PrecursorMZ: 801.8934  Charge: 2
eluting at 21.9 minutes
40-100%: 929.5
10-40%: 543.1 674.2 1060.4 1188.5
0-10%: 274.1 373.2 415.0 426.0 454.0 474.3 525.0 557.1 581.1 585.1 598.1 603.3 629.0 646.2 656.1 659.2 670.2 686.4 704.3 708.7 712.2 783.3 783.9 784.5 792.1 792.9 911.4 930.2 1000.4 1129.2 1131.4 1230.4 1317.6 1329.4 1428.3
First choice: DAVEGAMPQTETVVR
Confidence in the match: 0.99
Formula: C66H111N19O25S
Precursor mass error: +0.2 ppm
Intensity explained: 90%
Protein match: Elongation factor 2 (fusA, Q9HM85)
Protein positions: 120-134
Peptide ends: one end was not made by the enzyme
Residues the ladder does not order: D1-A2, P8-Q9, V14-R15
Interpreted peaks:
929.5	y8
674.2	b7
1060.4	y9
543.1	b6
1188.5	y11
656.1	b7-H2O
659.2	y12^2
474.3	y4
1129.2	b11
1329.4	b13
585.1	y5-H2O
1317.6	y12
1131.4	y10
911.4	y8-H2O
646.2	a7
708.7	y13^2
557.1	y10-H2O^2
525.0	b6-H2O
704.3	y6
415.0	b4
603.3	y5
373.2	y3
274.1	y2
1230.4	b12
1000.4	b10

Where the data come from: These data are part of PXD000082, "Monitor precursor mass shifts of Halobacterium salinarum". The study covers Halobacterium salinarum and Homo sapiens. Sample details: strain: NRC-1; material: gas vesicle-depleted cell lysate; medium: complex Halobacterium medium with trace metals (CM+). Protease for the digest: trypsin. Spectra were acquired by CID fragmentation; the instrument was LTQ Orbitrap. MS2 resolution: low (0.5 m/z tolerance).